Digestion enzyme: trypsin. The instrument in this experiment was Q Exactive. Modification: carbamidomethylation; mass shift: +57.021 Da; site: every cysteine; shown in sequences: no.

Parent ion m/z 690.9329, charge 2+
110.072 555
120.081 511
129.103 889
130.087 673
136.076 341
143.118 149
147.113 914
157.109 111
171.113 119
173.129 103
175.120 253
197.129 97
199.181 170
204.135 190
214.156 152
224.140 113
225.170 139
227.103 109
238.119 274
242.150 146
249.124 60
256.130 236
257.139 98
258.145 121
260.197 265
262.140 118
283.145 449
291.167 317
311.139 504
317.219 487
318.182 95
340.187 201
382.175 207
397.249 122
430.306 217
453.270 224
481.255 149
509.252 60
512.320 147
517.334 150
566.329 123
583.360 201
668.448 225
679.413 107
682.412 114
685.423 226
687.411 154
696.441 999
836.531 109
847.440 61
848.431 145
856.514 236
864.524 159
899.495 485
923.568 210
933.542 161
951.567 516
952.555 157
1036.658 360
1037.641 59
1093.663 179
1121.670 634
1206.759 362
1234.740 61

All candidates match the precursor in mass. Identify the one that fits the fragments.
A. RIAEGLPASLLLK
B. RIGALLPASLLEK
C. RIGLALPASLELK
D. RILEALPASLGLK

The answer is D, RILEALPASLGLK. Matching b and y ions: 4 for A, 2 for B, 4 for C and 14 for D.

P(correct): 99%
Assigned peaks: 129.10 = y1-H2O+, 130.09 = y1-NH3+, 143.12 = internal-LG-CO, 147.11 = y1+, 171.11 = internal-LG, 238.12 = internal-PAS-H2O, 256.13 = internal-PAS, 258.15 = internal-SLG, 260.20 = y2+, 317.22 = y3+, 397.25 = b7++, 430.31 = y4+, 512.32 = b4+, 517.33 = y5+, 566.33 = b5-NH3+, 583.36 = b5+, 668.45 = a6+, 679.41 = b6-NH3+, 682.41 = parent-NH3++, 685.42 = y7+, 696.44 = b6+, 836.53 = a8+, 864.52 = b8+, 923.57 = a9+, 933.54 = b9-H2O+, 951.57 = b9+, 1093.66 = y11-H2O+, 1121.67 = b11+, 1206.76 = y12-H2O+, 1234.74 = b12+